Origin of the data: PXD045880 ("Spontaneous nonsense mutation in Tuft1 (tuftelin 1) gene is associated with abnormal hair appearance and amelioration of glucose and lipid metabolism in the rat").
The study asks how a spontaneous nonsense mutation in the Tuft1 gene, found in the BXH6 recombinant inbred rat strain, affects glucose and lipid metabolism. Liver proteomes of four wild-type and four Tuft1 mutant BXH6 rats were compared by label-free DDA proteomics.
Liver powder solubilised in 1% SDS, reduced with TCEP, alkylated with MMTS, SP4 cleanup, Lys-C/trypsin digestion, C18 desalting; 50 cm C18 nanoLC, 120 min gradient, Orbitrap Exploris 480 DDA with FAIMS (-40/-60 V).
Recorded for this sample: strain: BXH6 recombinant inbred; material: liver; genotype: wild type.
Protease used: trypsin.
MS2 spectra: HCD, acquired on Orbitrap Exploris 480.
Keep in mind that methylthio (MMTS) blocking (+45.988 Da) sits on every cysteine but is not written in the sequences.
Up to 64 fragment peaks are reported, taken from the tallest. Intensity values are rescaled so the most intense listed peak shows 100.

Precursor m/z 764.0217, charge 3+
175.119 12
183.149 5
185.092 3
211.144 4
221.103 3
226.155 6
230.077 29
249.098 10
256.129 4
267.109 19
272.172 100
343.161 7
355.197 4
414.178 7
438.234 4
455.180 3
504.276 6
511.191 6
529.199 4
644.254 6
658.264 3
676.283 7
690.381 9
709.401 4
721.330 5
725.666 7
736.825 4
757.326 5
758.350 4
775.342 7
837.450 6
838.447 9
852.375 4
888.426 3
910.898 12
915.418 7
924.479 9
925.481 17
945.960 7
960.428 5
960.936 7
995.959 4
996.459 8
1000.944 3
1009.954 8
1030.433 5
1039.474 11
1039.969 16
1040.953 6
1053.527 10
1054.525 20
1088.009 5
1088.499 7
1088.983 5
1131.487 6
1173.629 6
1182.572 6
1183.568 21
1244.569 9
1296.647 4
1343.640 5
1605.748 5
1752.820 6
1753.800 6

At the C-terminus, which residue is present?
R, arginine.

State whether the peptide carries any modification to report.
None to report.

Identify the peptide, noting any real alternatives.
EHFDFVLTSEAVGCPKPDPR 90%

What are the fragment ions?
| m/z | ion |
|---|---|
| 175.119 | y1 +R |
| 272.172 | y2 +P |
| 709.401 | y6 |
| 915.418 | y8 +GC |
| 267.109 | b2 +EH |
| 414.178 | b3 +F |
| 529.199 | b4 +D |
| 775.342 | b6 +FV |
| 888.426 | b7 +L |
| 1009.954 | b18++ |
| 249.098 | b2-H2O |
| 511.191 | b4-H2O |
| 658.264 | b5-H2O |
| 757.326 | b6-H2O |
| 1000.944 | b18-H2O++ |
| 758.350 | parent-NH3+++ |
| 438.234 | internal PKPD |